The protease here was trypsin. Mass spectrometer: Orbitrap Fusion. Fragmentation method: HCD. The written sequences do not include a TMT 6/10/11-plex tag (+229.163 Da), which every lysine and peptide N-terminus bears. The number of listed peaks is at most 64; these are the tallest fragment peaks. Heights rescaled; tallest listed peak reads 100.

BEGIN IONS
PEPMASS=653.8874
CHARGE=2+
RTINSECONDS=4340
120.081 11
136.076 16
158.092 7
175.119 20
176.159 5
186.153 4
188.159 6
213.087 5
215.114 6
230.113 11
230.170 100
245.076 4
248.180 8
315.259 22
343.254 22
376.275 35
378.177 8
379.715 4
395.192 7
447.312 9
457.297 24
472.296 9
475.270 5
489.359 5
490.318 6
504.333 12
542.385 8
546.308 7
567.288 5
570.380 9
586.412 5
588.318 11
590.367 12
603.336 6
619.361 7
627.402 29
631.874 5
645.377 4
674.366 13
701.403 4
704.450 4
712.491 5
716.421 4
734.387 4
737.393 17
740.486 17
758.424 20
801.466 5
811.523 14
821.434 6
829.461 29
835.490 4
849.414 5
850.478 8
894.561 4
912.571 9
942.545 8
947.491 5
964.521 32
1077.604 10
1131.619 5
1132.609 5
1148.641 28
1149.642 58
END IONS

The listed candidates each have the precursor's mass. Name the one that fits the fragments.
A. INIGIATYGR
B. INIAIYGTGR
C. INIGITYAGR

INIGIATYGR, listed as A.

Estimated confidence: 99%
Explained peaks: 136.08 = immonium Y; 158.09 = y1-NH3; 175.12 = y1; 215.11 = y2-NH3; 230.17 = cleaved tag; 315.26 = a1; 343.25 = b1; 378.18 = y3-NH3; 457.30 = b2; 542.39 = a3; 567.29 = y5; 570.38 = b3; 627.40 = b4; 645.38 = prec-NH3^2+; 712.49 = a5; 737.39 = y7; 740.49 = b5; 811.52 = b6; 850.48 = y8; 894.56 = b7-H2O; 912.57 = b7; 947.49 = y9-NH3; 964.52 = y9